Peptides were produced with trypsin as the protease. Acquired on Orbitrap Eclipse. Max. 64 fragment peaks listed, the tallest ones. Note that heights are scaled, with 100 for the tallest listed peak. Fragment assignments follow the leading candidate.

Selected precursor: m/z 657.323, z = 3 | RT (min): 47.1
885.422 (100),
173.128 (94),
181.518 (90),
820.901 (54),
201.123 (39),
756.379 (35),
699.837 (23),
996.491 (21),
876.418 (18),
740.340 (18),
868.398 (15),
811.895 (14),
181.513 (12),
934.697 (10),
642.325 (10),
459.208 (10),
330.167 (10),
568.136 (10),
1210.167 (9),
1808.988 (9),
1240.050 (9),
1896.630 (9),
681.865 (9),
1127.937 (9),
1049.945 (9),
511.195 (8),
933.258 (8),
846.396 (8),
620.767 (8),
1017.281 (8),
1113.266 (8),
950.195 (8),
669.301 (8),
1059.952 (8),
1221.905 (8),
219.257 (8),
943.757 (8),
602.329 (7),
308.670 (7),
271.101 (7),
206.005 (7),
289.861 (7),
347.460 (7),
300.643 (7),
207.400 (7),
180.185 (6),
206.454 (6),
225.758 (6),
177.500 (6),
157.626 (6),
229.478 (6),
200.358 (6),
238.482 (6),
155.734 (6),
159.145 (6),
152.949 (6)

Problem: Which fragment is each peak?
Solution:
  669.301 y5
  740.340 y6 +A
  868.398 y7 +Q
  996.491 y8 +K
  642.325 y11(2+) +TSV
  699.837 y12(2+) +D
  756.379 y13(2+) +I
  820.901 y14(2+) +E
  885.422 y15(2+) +E
  201.123 b2 +SL
  330.167 b3 +E
  459.208 b4 +E
  811.895 y14-18(2+)
  876.418 y15-18(2+)
  173.128 a2

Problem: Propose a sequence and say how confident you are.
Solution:
- SLEEIDTSVKQAEMAYR: confident, 99%

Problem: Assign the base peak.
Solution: You are looking at y15(2+) at m/z 885.422, which corresponds to the last 15 residues (EEIDTSVKQAEMAYR), charge 2+.

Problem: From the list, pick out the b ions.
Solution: b2, b3 and b4.

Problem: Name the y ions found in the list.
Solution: y5, y6, y7, y8, y11, y12, y13, y14 and y15.

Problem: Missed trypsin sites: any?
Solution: Number missed: 1, directly after K10.